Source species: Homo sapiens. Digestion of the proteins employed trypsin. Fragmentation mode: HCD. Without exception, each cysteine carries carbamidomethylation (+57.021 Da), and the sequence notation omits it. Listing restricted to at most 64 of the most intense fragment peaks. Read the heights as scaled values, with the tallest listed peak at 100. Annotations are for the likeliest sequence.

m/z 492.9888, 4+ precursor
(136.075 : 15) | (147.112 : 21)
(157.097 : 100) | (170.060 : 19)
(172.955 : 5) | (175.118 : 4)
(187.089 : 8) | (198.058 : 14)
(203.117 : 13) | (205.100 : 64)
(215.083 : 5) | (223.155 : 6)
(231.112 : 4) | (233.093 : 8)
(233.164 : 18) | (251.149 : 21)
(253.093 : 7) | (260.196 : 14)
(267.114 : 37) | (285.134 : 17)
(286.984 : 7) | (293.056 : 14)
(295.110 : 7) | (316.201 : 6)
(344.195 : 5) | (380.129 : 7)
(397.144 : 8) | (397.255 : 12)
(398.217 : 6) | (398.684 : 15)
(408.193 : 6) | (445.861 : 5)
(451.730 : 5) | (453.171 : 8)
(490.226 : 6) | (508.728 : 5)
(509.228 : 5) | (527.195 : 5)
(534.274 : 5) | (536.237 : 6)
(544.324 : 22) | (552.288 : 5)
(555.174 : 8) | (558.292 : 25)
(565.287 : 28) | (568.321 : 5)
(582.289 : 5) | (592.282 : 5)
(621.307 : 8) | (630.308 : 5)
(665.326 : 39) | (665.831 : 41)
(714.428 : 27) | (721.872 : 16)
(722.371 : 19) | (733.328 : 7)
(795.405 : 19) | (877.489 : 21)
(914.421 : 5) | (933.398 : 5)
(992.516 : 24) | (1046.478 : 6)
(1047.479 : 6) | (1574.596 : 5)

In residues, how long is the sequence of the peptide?
16 residues long.

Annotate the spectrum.
147.11 y1
260.20 y2
397.26 y3
544.32 y4
714.43 y6
877.49 y7
992.52 y8
565.29 y9(2+)
665.33 y11(2+)
721.87 y12(2+)
795.41 y13(2+)
233.09 b2
380.13 b3
527.20 b4
215.08 b2-H2O
205.10 a2
398.22 LFH internal
408.19 M[Oxidation]FL internal
453.17 AEHD internal
136.08 immonium Y
665.83 y11(2+) 13C
722.37 y12(2+) 13C

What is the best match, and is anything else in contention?
TMM[Oxidation]FLAEHDYGLFHLK, firm, 98%